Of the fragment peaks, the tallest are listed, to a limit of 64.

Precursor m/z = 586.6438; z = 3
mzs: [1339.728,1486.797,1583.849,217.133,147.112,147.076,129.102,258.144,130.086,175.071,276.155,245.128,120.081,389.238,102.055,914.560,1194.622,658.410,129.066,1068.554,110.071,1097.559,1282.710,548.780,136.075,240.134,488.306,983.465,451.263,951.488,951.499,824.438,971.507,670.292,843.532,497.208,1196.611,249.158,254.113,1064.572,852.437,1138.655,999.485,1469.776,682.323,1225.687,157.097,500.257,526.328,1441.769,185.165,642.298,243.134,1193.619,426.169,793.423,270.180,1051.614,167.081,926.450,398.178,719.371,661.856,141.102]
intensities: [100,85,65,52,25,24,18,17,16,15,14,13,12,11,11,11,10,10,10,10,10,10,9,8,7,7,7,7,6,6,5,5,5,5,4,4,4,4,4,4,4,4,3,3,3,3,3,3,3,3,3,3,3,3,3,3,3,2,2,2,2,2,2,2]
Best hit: SSPFGGSSHAK[+57.0215]GIVLEK
Estimated probability: 0.75
Next best: -
Observed mass: 1756.910 Da
Peak annotations: 102.055: immonium E | 110.071: immonium H | 120.081: immonium F | 129.102: y1-H2O | 130.086: y1-NH3 | 147.076: a2 | 147.112: y1 | 175.071: b2 | 217.133: PF-CO internal | 243.134: LE internal | 245.128: PF internal | 254.113: b3-H2O | 258.144: y2-H2O | 270.180: GIV internal | 276.155: y2 | 389.238: y3 | 488.306: y4 | 658.410: y6 | 661.856: y13-NH3++ | 843.532: y7 | 914.560: y8 | 1051.614: y9 | 1138.655: y10 | 1225.687: y11 | 1282.710: y12 | 1339.728: y13 | 1469.776: y14-NH3 | 1486.797: y14 | 1583.849: y15

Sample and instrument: Material from Saccharomycopsis capsularis was analysed. The peptides result from digestion with trypsin. Mass spectrometer: Q Exactive. Where isotope peaks gave a fragment's charge, it was converted to its singly charged m/z.